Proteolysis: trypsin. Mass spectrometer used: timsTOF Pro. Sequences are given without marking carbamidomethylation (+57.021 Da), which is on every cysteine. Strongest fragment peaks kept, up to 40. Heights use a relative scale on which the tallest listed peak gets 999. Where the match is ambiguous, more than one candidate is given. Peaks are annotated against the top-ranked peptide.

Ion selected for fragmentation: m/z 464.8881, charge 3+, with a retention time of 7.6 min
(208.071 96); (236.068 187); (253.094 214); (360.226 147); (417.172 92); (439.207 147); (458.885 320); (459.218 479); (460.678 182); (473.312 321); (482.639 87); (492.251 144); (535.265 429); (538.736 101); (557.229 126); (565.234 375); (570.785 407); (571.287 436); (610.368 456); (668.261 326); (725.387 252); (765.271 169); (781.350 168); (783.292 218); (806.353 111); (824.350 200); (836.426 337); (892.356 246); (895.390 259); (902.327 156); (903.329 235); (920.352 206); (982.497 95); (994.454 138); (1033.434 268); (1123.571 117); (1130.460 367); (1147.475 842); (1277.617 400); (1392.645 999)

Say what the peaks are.
253.094 b2
360.226 y3
458.885 prec-H2O 3+
459.218 prec-NH3 3+
460.678 b8 2+
473.312 y4
535.265 y9 2+
565.234 b10-H2O 2+
570.785 y10 2+
571.287 y10 2+ isotope
610.368 y5
765.271 b7-H2O
783.292 b7
836.426 y7-NH3
892.356 a8
903.329 b8-NH3
920.352 b8
982.497 y8
1033.434 b9
1130.460 b10-NH3
1147.475 b10
1277.617 y11
1392.645 prec

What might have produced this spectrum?
DHASEENHINVK
Probability correct: 0.99

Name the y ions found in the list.
y3, y4, y5, y8, y9, y10 and y11.

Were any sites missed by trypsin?
The peptide contains none.

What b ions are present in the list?
b2, b7, b8, b9 and b10.